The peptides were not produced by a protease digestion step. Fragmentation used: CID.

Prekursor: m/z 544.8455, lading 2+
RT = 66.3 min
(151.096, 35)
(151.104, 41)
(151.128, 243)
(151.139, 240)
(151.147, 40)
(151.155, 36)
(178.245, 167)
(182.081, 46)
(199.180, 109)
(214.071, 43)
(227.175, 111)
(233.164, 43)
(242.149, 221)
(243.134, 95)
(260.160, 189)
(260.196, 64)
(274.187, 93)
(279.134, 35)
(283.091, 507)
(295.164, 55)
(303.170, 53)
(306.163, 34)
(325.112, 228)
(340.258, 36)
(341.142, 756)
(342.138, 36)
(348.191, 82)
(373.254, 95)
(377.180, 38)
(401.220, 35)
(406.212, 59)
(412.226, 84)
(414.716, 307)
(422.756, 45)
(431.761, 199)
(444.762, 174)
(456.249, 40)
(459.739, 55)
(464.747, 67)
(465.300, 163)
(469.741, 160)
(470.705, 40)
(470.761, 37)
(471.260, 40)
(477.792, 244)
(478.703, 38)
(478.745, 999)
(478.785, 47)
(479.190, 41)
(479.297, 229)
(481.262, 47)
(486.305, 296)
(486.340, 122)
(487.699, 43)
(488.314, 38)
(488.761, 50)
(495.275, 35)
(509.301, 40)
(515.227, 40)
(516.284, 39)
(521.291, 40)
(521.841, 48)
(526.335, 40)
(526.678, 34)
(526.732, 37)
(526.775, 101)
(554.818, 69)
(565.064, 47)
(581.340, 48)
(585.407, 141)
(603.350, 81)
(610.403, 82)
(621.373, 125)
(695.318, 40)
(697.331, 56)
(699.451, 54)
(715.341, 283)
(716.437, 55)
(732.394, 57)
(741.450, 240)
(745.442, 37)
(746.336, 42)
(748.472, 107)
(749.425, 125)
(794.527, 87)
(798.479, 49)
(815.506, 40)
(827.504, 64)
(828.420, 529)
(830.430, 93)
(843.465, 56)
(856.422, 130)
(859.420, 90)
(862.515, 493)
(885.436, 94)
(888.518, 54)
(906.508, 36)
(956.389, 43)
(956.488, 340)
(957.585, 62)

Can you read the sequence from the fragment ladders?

The uncharged mass of the precursor at m/z 544.8455 (2+) is 1087.676 Da.

y-ion ladder, read starting at the C-terminus, from H2O plus a proton (19.018):
y2 274.187: +255.169 = a mass that would fit R + V
y3 373.254: +99.067 = V
y4 486.340: +113.086 = L/I
y5 585.407: +99.067 = V
y6 748.472: +163.065 = Y
y7 862.515: +114.043 = N
Last y -> MH+ (whole peptide): 226.17 = a gap consistent with L/I + L/I

b ladder, starting at 1.007 for a proton, read from the N-terminus:
b2 227.175: +226.168 = a gap consistent with L/I + L/I
b? 603.350: +376.175 = residues not identified by this step
b? 716.437: +113.087 = L/I
b? 815.506: +99.069 = V
Gap between the last b ion and the whole peptide (MH+, less water): 255.17 = a mass that would fit R + V

That gives <gap 226.168>NYVLV<gap 255.169>; these steps do not settle the rest. L is written for L/I.

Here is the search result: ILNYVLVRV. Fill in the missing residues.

226.168 = IL (calculated 226.168)
255.169 = RV (calculated 255.170)
Calculated mass 1087.675 Da; observed 1087.676 Da.

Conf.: 99%
Annotated peaks: 199.180 -> a2, 227.175 -> b2, 274.187 -> y2, 373.254 -> y3, 431.761 -> y7++, 477.792 -> b8-NH3++, 486.305 -> b8++, 486.340 -> y4, 585.407 -> y5, 603.350 -> b5, 716.437 -> b6, 748.472 -> y6, 798.479 -> b7-NH3, 815.506 -> b7, 862.515 -> y7
Another precursor seems to contribute: ILLQGRLYL/2 at m/z 544.85, with 295.164 -> y2, 340.258 -> b3, 621.373 -> y5, 749.425 -> y6, 794.527 -> b7, 957.585 -> b8